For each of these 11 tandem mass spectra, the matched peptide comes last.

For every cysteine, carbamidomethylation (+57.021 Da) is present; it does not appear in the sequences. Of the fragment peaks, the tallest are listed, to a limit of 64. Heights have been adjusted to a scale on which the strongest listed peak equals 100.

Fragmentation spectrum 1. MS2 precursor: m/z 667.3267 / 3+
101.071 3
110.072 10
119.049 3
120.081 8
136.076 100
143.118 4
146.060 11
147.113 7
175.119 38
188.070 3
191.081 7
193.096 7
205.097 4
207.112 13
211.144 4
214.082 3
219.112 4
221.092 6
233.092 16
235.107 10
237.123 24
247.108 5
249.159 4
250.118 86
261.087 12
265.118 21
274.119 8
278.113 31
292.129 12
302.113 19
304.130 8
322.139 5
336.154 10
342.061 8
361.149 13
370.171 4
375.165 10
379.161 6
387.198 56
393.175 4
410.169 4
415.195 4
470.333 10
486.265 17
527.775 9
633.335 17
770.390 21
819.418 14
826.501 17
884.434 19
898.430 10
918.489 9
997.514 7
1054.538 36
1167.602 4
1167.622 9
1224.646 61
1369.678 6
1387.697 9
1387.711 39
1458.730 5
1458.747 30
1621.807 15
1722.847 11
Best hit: NYTYAYGLGLNHFVPDR
Confidence in the match: 99%
Calculated mass: 1998.9588 Da | Share of listed intensity explained: 77% | Observed mass: 1998.958 Da
Peak annotations:
y1 175.12
y3 387.20
y4 486.27
y5 633.34
y6 770.39
y7 884.43
y8 997.51
y9 1054.54
y9(2+) 527.78
y10 1167.62
y11 1224.65
y12 1387.71
y13 1458.75
y14 1621.81
y15 1722.85
b2 278.11
b3 379.16
y3-NH3 370.17
b2-NH3 261.09
b3-H2O 361.15
a2 250.12
int. YG-CO 193.10
int. YA-CO 207.11
int. YG 221.09
int. YA 235.11
int. YT-CO 237.12
int. YT-H2O 247.11
int. YT 265.12
int. AYG 292.13
int. TYA 336.15
H immonium 110.07
F immonium 120.08
Y immonium 136.08

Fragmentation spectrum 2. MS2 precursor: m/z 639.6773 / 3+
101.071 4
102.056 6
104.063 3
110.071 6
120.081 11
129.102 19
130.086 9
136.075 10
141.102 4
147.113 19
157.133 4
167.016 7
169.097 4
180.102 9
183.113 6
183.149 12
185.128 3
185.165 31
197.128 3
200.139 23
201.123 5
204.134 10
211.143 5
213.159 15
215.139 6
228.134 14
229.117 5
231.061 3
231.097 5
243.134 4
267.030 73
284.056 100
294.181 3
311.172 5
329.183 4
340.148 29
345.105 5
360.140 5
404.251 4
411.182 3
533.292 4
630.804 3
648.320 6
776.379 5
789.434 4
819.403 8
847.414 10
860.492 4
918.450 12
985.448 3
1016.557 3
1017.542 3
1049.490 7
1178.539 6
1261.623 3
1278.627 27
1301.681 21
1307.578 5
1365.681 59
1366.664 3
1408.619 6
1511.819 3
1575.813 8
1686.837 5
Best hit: VIEPLPAAM(+15.99)VRPDTTYK
Confidence in the match: 90%
Calculated mass: 1916.0077 Da | Share of listed intensity explained: 29% | Observed mass: 1916.010 Da
Peak annotations:
y1 147.11
y12 1365.68
y14 1575.81
b2 213.16
y1-H2O 129.10
y1-NH3 130.09
y12-CH4SO 1301.68
y14-CH4SO 1511.82
y15-H2O 1686.84
a2 185.17
E immonium 102.06
Y immonium 136.08

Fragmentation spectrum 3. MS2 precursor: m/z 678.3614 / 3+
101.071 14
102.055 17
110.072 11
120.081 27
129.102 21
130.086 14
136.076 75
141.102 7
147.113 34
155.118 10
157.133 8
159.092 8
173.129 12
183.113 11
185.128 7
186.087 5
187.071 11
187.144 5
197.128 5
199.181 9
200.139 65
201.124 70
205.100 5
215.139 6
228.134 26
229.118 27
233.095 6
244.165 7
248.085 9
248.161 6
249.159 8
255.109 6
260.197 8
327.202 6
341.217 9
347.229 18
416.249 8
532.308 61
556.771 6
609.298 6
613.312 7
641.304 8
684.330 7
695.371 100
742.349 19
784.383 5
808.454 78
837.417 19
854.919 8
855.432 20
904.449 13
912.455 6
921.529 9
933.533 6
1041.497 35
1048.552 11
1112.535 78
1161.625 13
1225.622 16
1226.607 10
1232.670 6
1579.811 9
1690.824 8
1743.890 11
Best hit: DIQFHTIGEAILYGQSLK
Confidence in the match: 99%
Calculated mass: 2032.0629 Da | Share of listed intensity explained: 71% | Observed mass: 2032.062 Da
Peak annotations:
y1 147.11
y2 260.20
y3 347.23
y5 532.31
y6 695.37
y7 808.45
b2 229.12
b5 641.30
b6 742.35
b7 855.43
b8 912.46
b9 1041.50
b10 1112.54
b10(2+) 556.77
b11 1225.62
b11(2+) 613.31
y1-H2O 129.10
y1-NH3 130.09
b7-H2O 837.42
a2 201.12
int. AI-CO 157.13
int. AI 185.13
int. GQ 186.09
int. GE 187.07
int. TI-CO 187.14
int. TI-H2O 197.13
int. TI 215.14
Q immonium 101.07
E immonium 102.06
H immonium 110.07
F immonium 120.08
Y immonium 136.08

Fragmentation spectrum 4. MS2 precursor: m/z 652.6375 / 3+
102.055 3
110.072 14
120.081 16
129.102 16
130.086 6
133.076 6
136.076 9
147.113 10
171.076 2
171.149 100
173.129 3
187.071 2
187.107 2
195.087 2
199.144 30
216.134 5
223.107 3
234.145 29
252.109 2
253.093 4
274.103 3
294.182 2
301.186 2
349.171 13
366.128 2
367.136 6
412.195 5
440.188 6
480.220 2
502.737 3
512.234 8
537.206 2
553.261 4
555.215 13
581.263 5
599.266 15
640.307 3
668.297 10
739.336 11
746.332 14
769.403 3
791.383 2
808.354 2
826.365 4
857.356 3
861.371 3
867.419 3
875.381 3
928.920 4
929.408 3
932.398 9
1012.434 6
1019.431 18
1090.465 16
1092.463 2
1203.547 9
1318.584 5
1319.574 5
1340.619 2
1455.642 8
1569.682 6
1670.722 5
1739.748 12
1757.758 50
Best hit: VVSTGGHDLASGEFSYDSK
Confidence in the match: 99%
Calculated mass: 1954.8908 Da | Share of listed intensity explained: 79% | Observed mass: 1954.891 Da
Peak annotations:
y1 147.11
y2 234.15
y3 349.17
y4 512.23
y5 599.27
y6 746.33
y7 875.38
y8 932.40
y9 1019.43
y10 1090.47
y11 1203.55
y12 1318.58
y13 1455.64
y15 1569.68
y16 1670.72
y17 1757.76
y18(2+) 928.92
b2 199.14
y1-H2O 129.10
y1-NH3 130.09
y2-H2O 216.13
y17-H2O 1739.75
a2 171.15
int. GE 187.07
int. VS 187.11
int. GH 195.09
int. GGH 252.11
int. HD 253.09
int. SGE 274.10
int. SYD 366.13
int. GGHD 367.14
E immonium 102.06
H immonium 110.07
F immonium 120.08
Y immonium 136.08

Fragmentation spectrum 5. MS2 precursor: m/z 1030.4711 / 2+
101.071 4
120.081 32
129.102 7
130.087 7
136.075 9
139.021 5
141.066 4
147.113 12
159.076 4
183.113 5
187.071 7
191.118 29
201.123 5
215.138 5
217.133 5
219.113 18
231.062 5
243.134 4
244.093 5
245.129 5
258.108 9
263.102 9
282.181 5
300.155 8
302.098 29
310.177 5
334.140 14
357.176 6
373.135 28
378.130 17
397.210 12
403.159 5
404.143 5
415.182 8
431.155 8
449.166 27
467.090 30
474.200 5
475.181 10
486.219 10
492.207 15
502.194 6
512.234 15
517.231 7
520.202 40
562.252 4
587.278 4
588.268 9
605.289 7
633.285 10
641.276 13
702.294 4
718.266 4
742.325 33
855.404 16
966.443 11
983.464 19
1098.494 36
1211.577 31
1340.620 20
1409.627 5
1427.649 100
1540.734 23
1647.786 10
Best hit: AFDDAISELDQLTEDSYK
Confidence in the match: 99%
Calculated mass: 2058.9270 Da | Share of listed intensity explained: 82% | Observed mass: 2058.928 Da
Peak annotations:
y1 147.11
y2 310.18
y3 397.21
y4 512.23
y5 641.28
y6 742.33
y7 855.40
y8 983.46
y9 1098.49
y10 1211.58
y11 1340.62
y12 1427.65
y13 1540.73
b2 219.11
b3 334.14
b4 449.17
b5 520.20
b6 633.29
y1-H2O 129.10
y1-NH3 130.09
y8-NH3 966.44
y12-H2O 1409.63
b4-H2O 431.16
b5-H2O 502.19
a2 191.12
a5 492.21
a6 605.29
int. DA-CO 159.08
int. IS-H2O 183.11
int. DA 187.07
int. IS 201.12
int. LT 215.14
int. DD 231.06
int. EL 243.13
int. DQ 244.09
int. FD 263.10
int. DAI 300.16
int. DDA 302.10
int. LDQ 357.18
int. FDD 378.13
int. DDAI 415.18
int. ELDQ 486.22
Q immonium 101.07
F immonium 120.08
Y immonium 136.08

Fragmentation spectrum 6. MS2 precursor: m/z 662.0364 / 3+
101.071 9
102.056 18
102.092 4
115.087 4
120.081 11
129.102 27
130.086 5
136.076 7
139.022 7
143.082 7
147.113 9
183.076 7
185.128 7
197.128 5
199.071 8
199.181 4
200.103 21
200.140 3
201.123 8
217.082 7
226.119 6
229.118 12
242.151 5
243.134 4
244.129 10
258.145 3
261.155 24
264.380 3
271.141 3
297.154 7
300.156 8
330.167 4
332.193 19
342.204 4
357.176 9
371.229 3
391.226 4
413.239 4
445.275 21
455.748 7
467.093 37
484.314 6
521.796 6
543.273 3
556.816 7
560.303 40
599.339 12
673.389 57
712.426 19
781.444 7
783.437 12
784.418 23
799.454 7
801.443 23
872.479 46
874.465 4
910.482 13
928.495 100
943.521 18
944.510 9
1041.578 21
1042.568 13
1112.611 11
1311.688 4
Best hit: KLELDLSELAAQIDLANK
Confidence in the match: 99%
Calculated mass: 1983.0888 Da | Share of listed intensity explained: 83% | Observed mass: 1983.087 Da
Peak annotations:
y1 147.11
y2 261.16
y3 332.19
y4 445.28
y5 560.30
y6 673.39
y7 801.44
y8 872.48
y9 943.52
b3 371.23
b4 484.31
b5 599.34
b6 712.43
b7 799.45
b8 928.50
b9 1041.58
b10 1112.61
b10(2+) 556.82
y1-H2O 129.10
y1-NH3 130.09
y2-NH3 244.13
y5-NH3 543.27
y7-H2O 783.44
y7-NH3 784.42
b7-H2O 781.44
b7-H2O(2+) 391.23
b8-H2O 910.48
b8-H2O(2+) 455.75
int. AA-CO 115.09
int. AA 143.08
int. LA 185.13
int. SE-H2O 199.07
int. AQ 200.10
int. LS 201.12
int. SE 217.08
int. LD 229.12
int. QI 242.15
int. LE 243.13
int. AAQ 271.14
int. DLA 300.16
int. LSE 330.17
int. LDL 342.20
int. QID 357.18
int. IDLA 413.24
Q immonium 101.07
E immonium 102.06

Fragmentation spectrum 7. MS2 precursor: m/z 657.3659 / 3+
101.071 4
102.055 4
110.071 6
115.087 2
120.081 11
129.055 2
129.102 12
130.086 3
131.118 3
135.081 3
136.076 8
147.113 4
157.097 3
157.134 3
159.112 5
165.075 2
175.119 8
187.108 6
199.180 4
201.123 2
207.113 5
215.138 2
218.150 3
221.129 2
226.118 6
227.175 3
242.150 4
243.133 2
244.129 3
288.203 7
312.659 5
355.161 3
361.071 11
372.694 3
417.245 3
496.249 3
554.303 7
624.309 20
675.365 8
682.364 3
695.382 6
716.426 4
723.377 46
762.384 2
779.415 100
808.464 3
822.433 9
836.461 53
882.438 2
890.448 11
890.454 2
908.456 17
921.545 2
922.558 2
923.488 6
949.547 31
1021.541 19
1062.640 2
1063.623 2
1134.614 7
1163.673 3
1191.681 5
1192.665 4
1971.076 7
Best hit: (+42.01)-ARPEQVLLLEPQHELR
Confidence in the match: 99%
Calculated mass: 1969.0745 Da | Share of listed intensity explained: 71% | Observed mass: 1969.076 Da
Peak annotations:
y1 175.12
y2 288.20
y3 417.25
y4 554.30
y5 682.36
y6 779.42
y7 908.46
y8 1021.54
b4 496.25
b5 624.31
b5(2+) 312.66
b6 723.38
b7 836.46
b8 949.55
b10 1191.68
y6-NH3 762.38
y7-H2O 890.45
a6 695.38
a7 808.46
a8 921.55
a10 1163.67
int. LL-CO 199.18
int. LE-CO 215.14
int. PQ 226.12
int. LL 227.18
int. LE 243.13
int. PEQ 355.16
Q immonium 101.07
E immonium 102.06
H immonium 110.07

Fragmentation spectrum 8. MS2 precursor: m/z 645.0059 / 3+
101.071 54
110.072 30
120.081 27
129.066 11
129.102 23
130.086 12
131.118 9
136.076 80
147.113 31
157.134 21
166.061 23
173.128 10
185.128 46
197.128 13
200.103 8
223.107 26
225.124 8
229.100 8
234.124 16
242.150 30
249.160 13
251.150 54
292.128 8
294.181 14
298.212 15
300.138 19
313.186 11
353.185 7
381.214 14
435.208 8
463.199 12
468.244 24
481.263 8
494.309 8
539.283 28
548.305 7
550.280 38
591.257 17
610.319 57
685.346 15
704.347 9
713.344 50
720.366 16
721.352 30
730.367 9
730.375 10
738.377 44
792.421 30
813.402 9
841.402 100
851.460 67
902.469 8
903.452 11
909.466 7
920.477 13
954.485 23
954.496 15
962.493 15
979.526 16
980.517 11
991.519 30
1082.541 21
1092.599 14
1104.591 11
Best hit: IHPMAYQLQLQAASSFK
Confidence in the match: 99%
Calculated mass: 1931.9928 Da | Share of listed intensity explained: 72% | Observed mass: 1931.996 Da
Peak annotations:
y1 147.11
y2 294.18
y3 381.21
y4 468.24
y5 539.28
y6 610.32
y7 738.38
y8 851.46
y9 979.53
y10 1092.60
b2 251.15
b5 550.28
b6 713.34
b7 841.40
b8 954.49
b9 1082.54
y1-H2O 129.10
y1-NH3 130.09
y7-H2O 720.37
y7-NH3 721.35
y9-NH3 962.49
y9-H2O(2+) 481.26
a6 685.35
a7 813.40
int. QA 200.10
int. PM 229.10
int. QL 242.15
int. YQ 292.13
int. PMA 300.14
int. LQA 313.19
int. PMAY 463.20
int. PMAYQ 591.26
int. PMAYQL 704.35
Q immonium 101.07
H immonium 110.07
F immonium 120.08
Y immonium 136.08

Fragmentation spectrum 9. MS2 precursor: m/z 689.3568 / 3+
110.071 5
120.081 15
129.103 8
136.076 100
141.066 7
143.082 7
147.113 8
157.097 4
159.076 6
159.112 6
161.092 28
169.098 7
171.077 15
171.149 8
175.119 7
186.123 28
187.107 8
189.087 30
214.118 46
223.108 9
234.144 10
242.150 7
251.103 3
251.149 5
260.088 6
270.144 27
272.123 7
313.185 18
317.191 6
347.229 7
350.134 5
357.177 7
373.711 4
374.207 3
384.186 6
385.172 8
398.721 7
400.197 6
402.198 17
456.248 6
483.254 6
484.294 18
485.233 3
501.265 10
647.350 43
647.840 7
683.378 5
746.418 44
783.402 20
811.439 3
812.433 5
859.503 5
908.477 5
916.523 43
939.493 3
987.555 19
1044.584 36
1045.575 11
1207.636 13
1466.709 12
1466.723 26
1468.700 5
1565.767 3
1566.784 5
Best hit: TSVNVVGDSYGAGIVYHLSK
Confidence in the match: 99%
Calculated mass: 2065.0480 Da | Share of listed intensity explained: 84% | Observed mass: 2065.049 Da
Peak annotations:
y1 147.11
y2 234.14
y3 347.23
y4 484.29
y5 647.35
y6 746.42
y6(2+) 373.71
y7 859.50
y8 916.52
y9 987.56
y10 1044.58
y11 1207.64
y12(2+) 647.84
y14 1466.72
y15(2+) 783.40
y18(2+) 939.49
b2 189.09
b4 402.20
b5 501.27
y1-H2O 129.10
b2-H2O 171.08
b3-H2O 270.14
b4-H2O 384.19
b4-NH3 385.17
b5-H2O 483.25
a2 161.09
int. VG 157.10
int. SV-CO 159.11
int. SV-H2O 169.10
int. VN-CO 186.12
int. SV 187.11
int. VN 214.12
int. SY-CO 223.11
int. AGI 242.15
int. SY 251.10
int. HL 251.15
int. GDS 260.09
int. VGD 272.12
int. VNV 313.19
int. VYH 400.20
H immonium 110.07
Y immonium 136.08

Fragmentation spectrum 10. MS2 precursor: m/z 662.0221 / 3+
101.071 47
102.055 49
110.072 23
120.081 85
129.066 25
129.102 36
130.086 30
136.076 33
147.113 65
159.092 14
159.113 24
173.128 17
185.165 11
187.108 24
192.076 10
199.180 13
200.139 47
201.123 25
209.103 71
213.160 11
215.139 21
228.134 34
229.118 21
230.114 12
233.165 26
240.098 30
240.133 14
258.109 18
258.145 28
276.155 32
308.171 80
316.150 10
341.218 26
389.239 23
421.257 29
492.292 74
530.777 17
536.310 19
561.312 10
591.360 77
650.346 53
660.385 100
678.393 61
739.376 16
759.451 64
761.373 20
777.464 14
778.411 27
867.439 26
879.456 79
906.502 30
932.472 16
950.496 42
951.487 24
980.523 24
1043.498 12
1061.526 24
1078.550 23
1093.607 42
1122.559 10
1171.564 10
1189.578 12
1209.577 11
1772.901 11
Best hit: AHVLAVSVEQATQNFLEK
Confidence in the match: 99%
Calculated mass: 1983.0425 Da | Share of listed intensity explained: 75% | Observed mass: 1983.044 Da
Peak annotations:
y1 147.11
y2 276.16
y3 389.24
y4 536.31
y5 650.35
y6 778.41
y7 879.46
y8 950.50
y9 1078.55
b2 209.10
b3 308.17
b4 421.26
b5 492.29
b6 591.36
b7 678.39
b8 777.46
b9 906.50
y1-H2O 129.10
y1-NH3 130.09
y2-H2O 258.15
y9-NH3 1061.53
y9-H2O(2+) 530.78
y10-H2O 1189.58
b7-H2O 660.39
b8-H2O 759.45
int. VS-CO 159.11
int. VL-CO 185.17
int. VS 187.11
int. VE-CO 201.12
int. VL 213.16
int. VE 229.12
int. TQ 230.11
int. EQ-H2O 240.10
int. EQ 258.11
int. SVE 316.15
Q immonium 101.07
E immonium 102.06
H immonium 110.07
F immonium 120.08

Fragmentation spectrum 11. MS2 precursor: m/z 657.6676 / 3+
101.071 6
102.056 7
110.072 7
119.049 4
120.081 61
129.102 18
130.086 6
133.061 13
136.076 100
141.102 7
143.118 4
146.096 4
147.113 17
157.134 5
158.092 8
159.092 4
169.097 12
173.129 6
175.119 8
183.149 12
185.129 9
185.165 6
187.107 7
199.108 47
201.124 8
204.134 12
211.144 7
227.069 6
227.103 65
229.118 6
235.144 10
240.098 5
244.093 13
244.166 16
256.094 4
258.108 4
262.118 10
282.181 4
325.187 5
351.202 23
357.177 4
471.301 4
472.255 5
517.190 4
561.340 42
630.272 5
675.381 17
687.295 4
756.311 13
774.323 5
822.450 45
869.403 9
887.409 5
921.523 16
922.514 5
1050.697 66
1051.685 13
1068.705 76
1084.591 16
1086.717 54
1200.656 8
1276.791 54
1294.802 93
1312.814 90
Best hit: DQDTGLGSLYVFNPIFGK
Confidence in the match: 99%
Calculated mass: 1969.9785 Da | Share of listed intensity explained: 37% | Observed mass: 1969.981 Da
Peak annotations:
y1 147.11
y2 204.13
y3 351.20
y5 561.34
y6 675.38
y7 822.45
y8 921.52
y9 1084.59
b2 244.09
b5 517.19
b6 630.27
b7 687.30
b8 774.32
b9 887.41
y1-H2O 129.10
y1-NH3 130.09
y2-NH3 187.11
b2-NH3 227.07
b8-H2O 756.31
b9-H2O 869.40
int. NPI 325.19
int. FNPI 472.26
Q immonium 101.07
F immonium 120.08
Y immonium 136.08

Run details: The sample was sourced from Danio rerio. The study tests how loss of Opa1, the gene behind autosomal optic atrophy, affects mitochondrial proteins in vivo, using zebrafish opa1 crispant larvae. Heads of opa1 crispant and buffer-injected control larvae at about 123 hours post fertilisation were compared by label-free proteomics. Recorded for this sample: material: larval heads. The digestion used trypsin. Measurements were performed with Q Exactive as the instrument. Fragment m/z values are singly charged equivalents where a charge could be assigned, and as recorded otherwise.